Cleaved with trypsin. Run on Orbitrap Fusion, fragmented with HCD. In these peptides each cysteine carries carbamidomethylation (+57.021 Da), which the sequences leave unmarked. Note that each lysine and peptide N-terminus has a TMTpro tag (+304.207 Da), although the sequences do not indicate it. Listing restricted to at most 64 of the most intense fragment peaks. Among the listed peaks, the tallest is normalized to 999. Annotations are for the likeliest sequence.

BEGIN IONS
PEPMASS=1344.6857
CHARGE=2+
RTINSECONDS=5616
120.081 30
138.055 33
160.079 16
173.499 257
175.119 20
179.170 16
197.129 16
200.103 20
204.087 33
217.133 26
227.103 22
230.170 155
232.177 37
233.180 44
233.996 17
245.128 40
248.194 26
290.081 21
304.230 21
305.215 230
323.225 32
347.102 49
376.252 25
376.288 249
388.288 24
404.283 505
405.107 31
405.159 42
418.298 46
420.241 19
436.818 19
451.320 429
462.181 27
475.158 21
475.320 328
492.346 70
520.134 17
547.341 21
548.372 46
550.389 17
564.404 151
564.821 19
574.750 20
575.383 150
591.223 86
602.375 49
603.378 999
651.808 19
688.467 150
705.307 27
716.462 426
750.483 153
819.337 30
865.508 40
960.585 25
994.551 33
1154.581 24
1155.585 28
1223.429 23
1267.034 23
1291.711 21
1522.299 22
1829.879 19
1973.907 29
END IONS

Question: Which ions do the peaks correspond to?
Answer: F immonium at 120.08; int. AQ at 200.10; int. PF-CO at 217.13; int. PF at 245.13; int. CE at 290.08; tag ion at 305.22; int. CGE at 347.10; a(1) at 376.29; b(1) at 404.28; int. DCE at 405.11; int. PFC at 405.16; y(1) at 451.32; int. PFCG at 462.18; b(2) at 475.32; int. DCED at 520.13; y(2) at 564.40; a(3) at 575.38; int. PFCGE at 591.22; b(3) at 603.38; a(4) at 688.47; b(4) at 716.46; y(3) at 750.48; y(4) at 865.51; b(6) at 960.59; y(5) at 994.55; y(6) at 1154.58; y(6) iso1 at 1155.59

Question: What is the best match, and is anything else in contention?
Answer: VAQIPFCGEIDCEDWIK
Assignment confidence: 99%

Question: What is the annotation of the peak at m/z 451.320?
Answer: The ion observed at m/z 451.320 is y(1). It represents the last residue (K), charge 1+.

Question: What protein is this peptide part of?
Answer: Bifunctional glutamate/proline--tRNA ligase (Eprs1, A0A8I6GJ92), residues 1449 to 1465 (shared; other genes: 1).

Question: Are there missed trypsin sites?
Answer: No missed sites.

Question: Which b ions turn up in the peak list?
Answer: b1, b2, b3, b4 and b6.